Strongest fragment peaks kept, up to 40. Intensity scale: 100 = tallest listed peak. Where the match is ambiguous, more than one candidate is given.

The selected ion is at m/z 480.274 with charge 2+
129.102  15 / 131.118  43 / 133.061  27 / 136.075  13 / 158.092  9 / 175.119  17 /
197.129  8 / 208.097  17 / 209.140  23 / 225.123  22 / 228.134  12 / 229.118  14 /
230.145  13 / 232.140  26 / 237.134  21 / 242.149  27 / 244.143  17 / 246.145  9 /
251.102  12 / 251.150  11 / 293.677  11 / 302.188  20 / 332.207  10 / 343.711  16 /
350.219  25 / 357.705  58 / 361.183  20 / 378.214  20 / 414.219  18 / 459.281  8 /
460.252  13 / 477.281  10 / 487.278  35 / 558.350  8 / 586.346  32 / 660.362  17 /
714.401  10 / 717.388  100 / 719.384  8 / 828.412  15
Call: HVLHVQLN
Probability correct: 0.99
Chemical formula: C43H70N14O11
Calculated monoisotopic mass: 958.5348 Da
Explained intensity: 40%
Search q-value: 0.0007
Protein match: Delta(3,5)-Delta(2,4)-dienoyl-CoA isomerase, mitochondrial (Ech1, O35459)
Species: Mus musculus
Residues whose order the peaks leave open: H1-V2
Peak labels:
357.705: b6++
487.278: b4+
586.346: b5+
133.061: y1+
350.219: b3+
209.140: a2+
237.134: b2+
244.143: b4++
229.118: y2-NH3+
228.134: y2-H2O+
293.677: b5++
332.207: b3-H2O+
714.401: b6+
246.145: y2+
558.350: a5+
459.281: a4+

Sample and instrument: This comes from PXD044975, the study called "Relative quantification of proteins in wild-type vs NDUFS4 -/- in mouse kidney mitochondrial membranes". Sample origin: Mus musculus. The study examines how loss of complex I subunit NDUFS4, in a mouse model of Leigh syndrome, affects complex I structure, assembly and function. This dataset gives label-free relative quantification of proteins in kidney mitochondrial membranes from wild-type and ndufs4 knockout littermates, with repeated injections of one sample per genotype. Kidney mitochondrial membranes (20 µg) digested with trypsin in 0.5% deoxycholate for 48 h; deoxycholate removed by ethyl acetate extraction; nano C18 reverse-phase LC, 84 min gradient; Q Exactive Plus, HCD top-10 DDA, label-free. The sample: material: kidney mitochondrial membranes; genotype: wild type; health: healthy; time: age 4-5 weeks. Protein cleavage by trypsin. Ion dissociation was performed by HCD.